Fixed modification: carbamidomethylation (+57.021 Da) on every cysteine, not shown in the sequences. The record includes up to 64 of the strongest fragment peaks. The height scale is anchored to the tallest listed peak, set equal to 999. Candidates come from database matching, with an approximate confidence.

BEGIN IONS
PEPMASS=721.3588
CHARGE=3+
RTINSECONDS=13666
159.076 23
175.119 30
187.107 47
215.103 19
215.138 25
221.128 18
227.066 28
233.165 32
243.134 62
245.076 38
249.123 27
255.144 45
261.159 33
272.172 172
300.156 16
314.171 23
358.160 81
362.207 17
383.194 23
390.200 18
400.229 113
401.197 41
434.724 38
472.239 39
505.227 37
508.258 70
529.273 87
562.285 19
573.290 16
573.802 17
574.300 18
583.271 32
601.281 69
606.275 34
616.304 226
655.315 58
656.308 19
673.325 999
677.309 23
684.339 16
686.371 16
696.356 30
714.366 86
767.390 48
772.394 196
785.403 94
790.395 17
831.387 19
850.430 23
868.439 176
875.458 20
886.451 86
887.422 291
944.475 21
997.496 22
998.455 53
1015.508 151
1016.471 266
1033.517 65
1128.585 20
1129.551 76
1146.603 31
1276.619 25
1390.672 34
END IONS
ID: TGLEAELATFLEDVGSEQPR, high, 99%
Mods: none
Theoretical neutral mass: 2161.0539 Da
Mass error: +0.3 ppm
Backbone bonds with an ion: 16 of 19
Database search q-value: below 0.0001
Neutral mass: 2161.055 Da
Residues the ladder does not order: T1-G2, L3-A5
What each peak is: 673.325 y6, 887.422 y8, 1016.471 y9, 616.304 y5, 772.394 y7, 868.439 b9-H2O, 272.172 y2, 1015.508 b10-H2O, 400.229 y3, 785.403 b8, 529.273 y4, 714.366 b7, 886.451 b9, 358.160 int. LED, 1129.551 y10, 601.281 b6, 1033.517 b10, 243.134 int. LE, 655.315 y6-H2O, 998.455 y9-H2O, 767.390 b8-H2O, 187.107 int. DV-CO, 255.144 y2-NH3, 472.239 b5, 245.076 int. ED, 505.227 int. FLED, 1390.672 b13, 261.159 int. FL, 583.271 b6-H2O, 233.165 int. FL-CO, 1146.603 b11, 696.356 b7-H2O, 175.119 y1, 227.066 int. ED-H2O, 249.123 int. TF, 1276.619 y11, 215.138 int. LE-CO, 159.076 b2, 383.194 b4-H2O, 314.171 int. LEA, 1128.585 b11-H2O, 215.103 int. DV, 390.200 int. FLE, 221.128 int. TF-CO, 362.207 int. TFL, 686.371 a7, 573.290 a6, 300.156 int. GLE

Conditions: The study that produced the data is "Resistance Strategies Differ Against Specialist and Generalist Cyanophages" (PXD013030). The sample: organism: Synechococcus; treatment: cyanophage infection. The protease here was trypsin. Acquisition: HCD on Q Exactive.